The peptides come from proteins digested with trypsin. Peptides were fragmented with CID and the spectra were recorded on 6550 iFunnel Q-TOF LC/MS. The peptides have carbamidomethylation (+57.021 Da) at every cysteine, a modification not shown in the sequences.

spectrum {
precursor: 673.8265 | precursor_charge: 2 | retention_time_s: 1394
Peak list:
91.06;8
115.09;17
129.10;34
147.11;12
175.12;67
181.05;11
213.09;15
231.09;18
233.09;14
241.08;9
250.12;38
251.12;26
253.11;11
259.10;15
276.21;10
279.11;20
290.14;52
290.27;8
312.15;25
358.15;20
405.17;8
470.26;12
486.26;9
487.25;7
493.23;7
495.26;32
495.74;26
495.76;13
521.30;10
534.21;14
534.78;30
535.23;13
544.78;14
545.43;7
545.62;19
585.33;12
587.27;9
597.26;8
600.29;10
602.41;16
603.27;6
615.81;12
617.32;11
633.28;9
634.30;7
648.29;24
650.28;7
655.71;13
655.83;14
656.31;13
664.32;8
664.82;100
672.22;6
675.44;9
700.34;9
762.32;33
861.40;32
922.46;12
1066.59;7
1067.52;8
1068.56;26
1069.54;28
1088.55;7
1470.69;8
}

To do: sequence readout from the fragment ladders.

The precursor's neutral mass is 1345.638 Da, given m/z 673.8265 and charge 2+.

y series, C-terminal end first, starting from the mass of water plus a proton (19.018):
y1 175.12: +156.10 = R
y2 290.14: +115.02 = D
y3 405.17: +115.03 = D
y4 534.21: +129.04 = E
y5 633.28: +99.07 = V
y6 762.32: +129.04 = E
y7 861.40: +99.08 = V
y9 1088.55: +227.15 = a mass that would fit A + R, or K + V
Taking the last y ion from MH+ leaves 258.10 = maybe E + E

With a proton (1.007) as the starting point, the b ladder from the N-terminus reads:
b2 259.10: +258.09 = maybe E + E
b4 486.26: +227.16 = a mass that would fit K + V
b5 585.33: +99.07 = V

Combined: [258.09][227.16]VEVEDDR. These steps give only the mass of each gap.

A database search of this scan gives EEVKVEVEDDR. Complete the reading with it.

Gap 258.09 -> EE (258.085)
Gap 227.16 -> VK (227.163)
The peptide's calculated mass is 1345.636 Da.

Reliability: 0.99
Ions assigned: 664.82 precursor-H2O^2 | 175.12 y1 | 290.14 y2 | 762.32 y6 | 495.26 y8^2 | 861.40 y7 | 231.09 a2 | 259.10 b2 | 534.21 y4 | 544.78 y9^2 | 585.33 b5 | 600.29 y10-H2O^2 | 486.26 b4 | 241.08 b2-H2O | 633.28 y5 | 405.17 y3 | 1088.55 y9